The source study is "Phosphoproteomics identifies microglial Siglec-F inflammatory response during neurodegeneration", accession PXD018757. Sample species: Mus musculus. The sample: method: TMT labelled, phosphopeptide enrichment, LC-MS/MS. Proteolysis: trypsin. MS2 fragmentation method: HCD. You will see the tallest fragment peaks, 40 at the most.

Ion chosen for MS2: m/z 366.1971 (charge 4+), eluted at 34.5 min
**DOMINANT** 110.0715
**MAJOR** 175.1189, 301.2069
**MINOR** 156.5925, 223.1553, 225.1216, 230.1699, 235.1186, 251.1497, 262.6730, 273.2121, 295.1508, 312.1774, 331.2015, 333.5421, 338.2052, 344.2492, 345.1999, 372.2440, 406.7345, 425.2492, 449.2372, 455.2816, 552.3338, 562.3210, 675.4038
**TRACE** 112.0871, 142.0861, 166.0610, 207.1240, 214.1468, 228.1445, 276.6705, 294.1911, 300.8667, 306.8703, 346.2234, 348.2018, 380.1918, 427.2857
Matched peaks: immonium H at 110.0715, immonium R-NH3 at 112.0871, y2^2 at 156.5925, y1 at 175.1189, int PH-CO at 207.1240, int HL-CO at 223.1553, y3^2 at 225.1216, intact tag at 230.1699, int PH at 235.1186, int HL at 251.1497, a1 at 273.2121, y2-NH3 at 295.1508, b1 at 301.2069, y2 at 312.1774, y5^2 at 338.2052, a2 at 344.2492, b5-H3PO4^2 at 345.1999, int PHL at 348.2018, b2 at 372.2440, y6^2 at 406.7345, y3 at 449.2372, b3-H3PO4 at 455.2816, b4-H3PO4 at 552.3338, y4 at 562.3210, y5 at 675.4038
Sequence: [TMT6plex]-AAT[Phospho]PHLLHHR
Probability: 99%
Modifications: a TMT 6/10/11-plex tag on the N-terminus and phosphorylation on T3
Chemical formula: C59[13C]4H102N20[15N]O17P
Theoretical neutral mass: 1460.7605 Da
Mass error: -0.8 ppm
Matched intensity: 82%
Protein: Zinc finger CCCH domain-containing protein 4 (Zc3h4, Q6ZPZ3)
Protein's organism: Mus musculus
Neutral mass: 1460.759 Da
Residues the ladder does not order: T3-P4